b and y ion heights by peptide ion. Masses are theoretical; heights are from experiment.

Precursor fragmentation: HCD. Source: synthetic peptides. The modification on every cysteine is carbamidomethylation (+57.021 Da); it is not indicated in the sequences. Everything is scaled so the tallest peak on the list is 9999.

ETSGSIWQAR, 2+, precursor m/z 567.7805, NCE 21
(175.119) 900 = y1,
(231.098) 1600 = b2,
(246.156) 2099 = y2,
(337.193) 200 = y5^2,
(374.215) 3200 = y3,
(452.735) 1500 = y8^2,
(462.183) 400 = b5,
(503.259) 400 = y9^2,
(560.294) 9999 = y4,
(575.267) 300 = b6,
(673.378) 3401 = y5,
(760.410) 1600 = y6,
(817.432) 1700 = y7,
(904.464) 4099 = y8,
(960.442) 200 = b9,
(1005.511) 200 = y9

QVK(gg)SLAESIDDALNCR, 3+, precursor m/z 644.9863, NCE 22
(175.119) 300 = y1,
(228.134) 500 = b2,
(281.642) 200 = y4^2,
(317.160) 200 = y5^2,
(335.150) 900 = y2,
(432.187) 700 = y7^2,
(435.738) 400 = b7^2,
(449.193) 4299 = y3,
(479.254) 1300 = b8^2,
(488.729) 700 = y8^2,
(532.245) 500 = y9^2,
(535.796) 600 = b9^2,
(562.277) 4299 = y4,
(593.309) 1100 = b10^2,
(632.285) 200 = y11^2,
(633.314) 4599 = y5,
(650.823) 1200 = b11^2,
(670.388) 300 = b5,
(686.341) 1800 = b12^2,
(732.343) 300 = y13^2,
(741.425) 400 = b6,
(742.883) 400 = b13^2,
(748.341) 3401 = y6,
(853.412) 1500 = y14^2,
(863.368) 9999 = y7,
(870.468) 800 = b7,
(957.500) 1200 = b8,
(976.452) 1000 = y8,
(1063.484) 700 = y9,
(1371.675) 200 = b12

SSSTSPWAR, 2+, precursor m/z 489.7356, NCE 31
(175.071) 3300 = b2,
(175.119) 1999 = y1,
(246.156) 600 = y2,
(265.148) 1600 = y4^2,
(308.664) 800 = y5^2,
(432.235) 700 = y3,
(529.288) 9999 = y4,
(616.320) 6098 = y5,
(717.368) 4899 = y6,
(804.400) 8500 = y7,
(891.432) 400 = y8

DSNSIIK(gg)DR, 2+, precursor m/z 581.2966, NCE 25
(175.119) 600 = y1,
(203.066) 600 = b2,
(290.146) 1300 = y2,
(317.109) 600 = b3,
(404.141) 2199 = b4,
(423.246) 200 = y6^2,
(480.267) 1200 = y7^2,
(517.225) 1100 = b5,
(523.783) 600 = y8^2,
(532.284) 4099 = y3,
(630.309) 400 = b6,
(645.368) 9999 = y4,
(758.452) 3100 = y5,
(845.484) 2900 = y6,
(872.447) 300 = b7,
(959.527) 600 = y7,
(987.474) 200 = b8

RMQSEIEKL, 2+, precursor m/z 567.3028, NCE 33
(132.102) 300 = y1,
(260.197) 2500 = y2,
(389.239) 500 = y3,
(416.207) 400 = b3,
(501.755) 100 = b8^2,
(502.324) 200 = y4,
(503.239) 300 = b4,
(632.282) 5297 = b5,
(745.366) 4399 = b6,
(874.409) 9999 = b7,
(1002.504) 600 = b8

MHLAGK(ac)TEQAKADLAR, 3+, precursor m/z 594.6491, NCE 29
(175.119) 400 = y1,
(269.107) 6298 = b2,
(337.203) 200 = y6^2,
(359.240) 1000 = y3,
(382.191) 2400 = b3,
(436.751) 200 = y8^2,
(453.228) 400 = b4,
(474.267) 400 = y4,
(501.272) 100 = y9^2,
(545.304) 1400 = y5,
(551.796) 500 = y10^2,
(636.849) 600 = y11^2,
(665.360) 3200 = y12^2,
(673.399) 900 = y6,
(680.355) 400 = b6,
(700.878) 7299 = y13^2,
(712.354) 300 = b13^2,
(744.436) 900 = y7,
(757.420) 9999 = y14^2,
(781.403) 100 = b7,
(825.950) 900 = y15^2,
(872.495) 600 = y8,
(910.445) 300 = b8,
(1001.537) 500 = y9,
(1102.585) 800 = y10,
(1109.541) 100 = b10

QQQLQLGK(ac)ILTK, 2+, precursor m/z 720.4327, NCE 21
(147.113) 1100 = y1,
(248.160) 3000 = y2,
(257.124) 2099 = b2,
(361.245) 2800 = y3,
(385.183) 1000 = b3,
(474.329) 2099 = y4,
(498.267) 1500 = b4,
(528.345) 200 = y9^2,
(540.314) 200 = b9^2,
(592.374) 1400 = y10^2,
(626.326) 700 = b5,
(644.434) 1100 = y5,
(647.380) 200 = b11^2,
(656.403) 200 = y11^2,
(701.456) 9999 = y6,
(739.410) 900 = b6,
(796.431) 500 = b7,
(814.540) 7099 = y7,
(942.598) 6498 = y8,
(966.537) 700 = b8,
(1055.682) 3401 = y9,
(1079.621) 900 = b9,
(1183.741) 3601 = y10,
(1192.705) 600 = b10,
(1293.753) 400 = b11

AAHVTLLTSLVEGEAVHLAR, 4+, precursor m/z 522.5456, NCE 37
(143.081) 300 = b2,
(175.119) 2500 = y1,
(246.156) 2400 = y2,
(248.653) 3100 = y4^2,
(280.140) 3999 = b3,
(297.174) 200 = b6^2,
(298.187) 900 = y5^2,
(333.706) 1700 = y6^2,
(353.716) 600 = b7^2,
(359.240) 4199 = y3,
(379.209) 2700 = b4,
(398.227) 500 = y7^2,
(404.240) 200 = b8^2,
(426.738) 3899 = y8^2,
(461.253) 200 = y13^3,
(480.257) 3200 = b5,
(491.259) 4099 = y9^2,
(496.299) 9999 = y4,
(504.298) 300 = b10^2,
(540.793) 2500 = y10^2,
(593.341) 6201 = b6,
(595.367) 4199 = y5,
(640.852) 200 = y12^2,
(666.405) 5097 = y6,
(706.425) 3798 = b7,
(795.447) 1200 = y7,
(796.438) 500 = b16^2,
(807.472) 700 = b8,
(852.469) 8197 = y8,
(894.504) 400 = b9,
(981.511) 5497 = y9,
(1080.580) 1300 = y10,
(1193.664) 200 = y11